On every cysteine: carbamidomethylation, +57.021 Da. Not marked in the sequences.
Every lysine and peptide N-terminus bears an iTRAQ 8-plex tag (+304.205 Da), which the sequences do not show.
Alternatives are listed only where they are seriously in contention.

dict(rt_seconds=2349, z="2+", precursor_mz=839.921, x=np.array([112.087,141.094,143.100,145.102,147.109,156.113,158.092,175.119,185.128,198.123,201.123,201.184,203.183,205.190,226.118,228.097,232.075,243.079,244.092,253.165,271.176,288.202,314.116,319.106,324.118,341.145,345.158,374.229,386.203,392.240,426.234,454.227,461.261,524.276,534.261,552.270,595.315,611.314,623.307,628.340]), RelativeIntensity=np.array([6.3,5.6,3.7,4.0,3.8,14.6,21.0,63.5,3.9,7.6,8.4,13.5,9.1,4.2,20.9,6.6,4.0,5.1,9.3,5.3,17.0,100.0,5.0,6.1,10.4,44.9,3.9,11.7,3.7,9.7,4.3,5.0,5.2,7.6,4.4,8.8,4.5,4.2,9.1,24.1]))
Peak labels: {"288.202": "y2", "175.119": "y1", "341.145": "internal-DPQ", "628.340": "y5", "158.092": "y1-NH3", "226.118": "internal-PQ", "271.176": "y2-NH3", "392.240": "b1", "244.092": "internal-QD", "623.307": "b3", "552.270": "b2", "524.276": "a2", "198.123": "internal-PQ-CO", "112.087": "immonium R-NH3", "454.227": "internal-PQDL", "595.315": "a3", "534.261": "b2-H2O", "611.314": "y5-NH3", "232.075": "internal-CA", "185.128": "internal-AL", "345.158": "internal-CAL", "386.203": "y3-NH3"}
Leading candidate: SCALAEDPQDLR [confident]
Chemical formula: C62[13C]7H115N20[15N]O25S
Share of listed intensity explained: 75%
Backbone bonds with an ion: 6 of 11
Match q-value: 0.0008
Measured neutral mass: 1677.827 Da
Residues the ladder does not order: L4-D7, P8-D10

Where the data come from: The biological material was derived from Rattus rattus. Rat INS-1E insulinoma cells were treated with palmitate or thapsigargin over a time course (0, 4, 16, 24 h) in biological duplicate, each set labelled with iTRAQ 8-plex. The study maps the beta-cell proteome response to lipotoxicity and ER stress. Proteins were digested with trypsin. Spectra were recorded on LTQ Orbitrap Velos using HCD fragmentation.